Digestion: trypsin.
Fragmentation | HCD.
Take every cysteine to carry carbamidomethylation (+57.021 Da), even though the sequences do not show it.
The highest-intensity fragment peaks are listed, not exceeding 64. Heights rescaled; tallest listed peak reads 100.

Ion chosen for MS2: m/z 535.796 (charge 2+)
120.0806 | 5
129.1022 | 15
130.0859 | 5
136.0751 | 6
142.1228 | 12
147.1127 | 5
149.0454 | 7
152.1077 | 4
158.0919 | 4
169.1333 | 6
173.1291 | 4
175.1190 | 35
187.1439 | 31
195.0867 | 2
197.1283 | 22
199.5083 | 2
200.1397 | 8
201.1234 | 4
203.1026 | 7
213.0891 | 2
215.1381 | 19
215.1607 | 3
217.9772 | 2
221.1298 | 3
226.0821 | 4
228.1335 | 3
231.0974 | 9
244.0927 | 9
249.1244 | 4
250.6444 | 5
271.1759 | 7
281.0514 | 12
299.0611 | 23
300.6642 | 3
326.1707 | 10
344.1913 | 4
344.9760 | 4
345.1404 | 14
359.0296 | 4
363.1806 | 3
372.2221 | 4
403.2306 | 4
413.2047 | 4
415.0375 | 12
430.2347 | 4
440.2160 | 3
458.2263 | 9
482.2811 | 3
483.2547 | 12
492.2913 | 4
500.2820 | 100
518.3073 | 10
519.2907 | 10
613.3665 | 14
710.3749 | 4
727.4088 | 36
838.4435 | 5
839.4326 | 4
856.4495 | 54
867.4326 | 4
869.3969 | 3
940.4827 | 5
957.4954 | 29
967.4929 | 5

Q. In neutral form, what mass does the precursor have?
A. First m/z − 1.00728, then × 2: 1069.577 Da.

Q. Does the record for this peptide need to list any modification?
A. No modifications to list.

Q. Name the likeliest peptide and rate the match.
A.
  ITENIPVER | 0.99

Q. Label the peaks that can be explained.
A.
mz,ion
158.0919,y1-17
175.1190,y1
187.1439,a2
197.1283,b2-18
200.1397,internal NI-28
203.1026,internal TE-28
215.1381,b2
226.0821,internal EN-18
228.1335,internal NI
231.0974,internal TE
244.0927,internal EN
250.6444,y4^2
326.1707,b3-18
345.1404,internal TEN
403.2306,y3
440.2160,b4-18
458.2263,b4
483.2547,y4-17
500.2820,y4
613.3665,y5
710.3749,y6-17
727.4088,y6
838.4435,y7-18
839.4326,y7-17
856.4495,y7
940.4827,y8-17
957.4954,y8

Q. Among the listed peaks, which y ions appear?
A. y1, y3, y4, y5, y6, y7 and y8.

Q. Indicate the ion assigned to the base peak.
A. The ion y4 accounts for m/z 500.2820: the last 4 residues (PVER), charge 1+.

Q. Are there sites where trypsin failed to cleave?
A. None.

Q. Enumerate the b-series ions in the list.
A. b2 and b4.